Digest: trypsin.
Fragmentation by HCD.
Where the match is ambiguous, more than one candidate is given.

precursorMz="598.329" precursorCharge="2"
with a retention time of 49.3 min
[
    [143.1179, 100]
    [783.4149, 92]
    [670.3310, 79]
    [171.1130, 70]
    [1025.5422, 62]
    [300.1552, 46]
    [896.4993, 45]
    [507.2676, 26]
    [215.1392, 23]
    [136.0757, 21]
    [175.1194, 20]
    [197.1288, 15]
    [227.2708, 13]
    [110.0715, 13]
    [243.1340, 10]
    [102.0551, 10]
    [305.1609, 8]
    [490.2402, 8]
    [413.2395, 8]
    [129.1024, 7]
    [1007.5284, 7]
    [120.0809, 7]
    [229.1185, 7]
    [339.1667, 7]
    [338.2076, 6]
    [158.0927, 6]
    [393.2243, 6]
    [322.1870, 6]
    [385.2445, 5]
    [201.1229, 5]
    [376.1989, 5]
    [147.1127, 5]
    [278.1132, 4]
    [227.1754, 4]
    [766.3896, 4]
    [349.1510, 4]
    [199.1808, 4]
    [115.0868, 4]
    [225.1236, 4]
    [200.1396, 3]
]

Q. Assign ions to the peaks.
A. 102.0551 (immonium E); 120.0809 (immonium F); 136.0757 (immonium Y); 143.1179 (a2); 158.0927 (y1-NH3); 171.1130 (b2); 175.1194 (y1); 199.1808 (internal-IL-CO); 201.1229 (internal-VE-CO); 215.1392 (internal-EI-CO); 225.1236 (internal-EI-H2O); 227.1754 (internal-IL); 229.1185 (internal-VE); 243.1340 (internal-EI); 278.1132 (internal-YN); 300.1552 (b3); 305.1609 (y2-NH3); 322.1870 (y2); 349.1510 (internal-YNA); 376.1989 (y3-NH3); 385.2445 (a4); 393.2243 (y3); 413.2395 (b4); 490.2402 (y4-NH3); 507.2676 (y4); 670.3310 (y5); 766.3896 (y6-NH3); 783.4149 (y6); 896.4993 (y7); 1007.5284 (y8-H2O); 1025.5422 (y8)

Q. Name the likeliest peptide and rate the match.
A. AVEILYNAFR
Certainty: 99%
Not ruled out: none

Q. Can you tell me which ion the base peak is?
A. The annotation at m/z 143.1179 is a2, which stands for the first 2 residues (AV), charge 1+, minus CO.

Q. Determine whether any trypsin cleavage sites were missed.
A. No site was missed.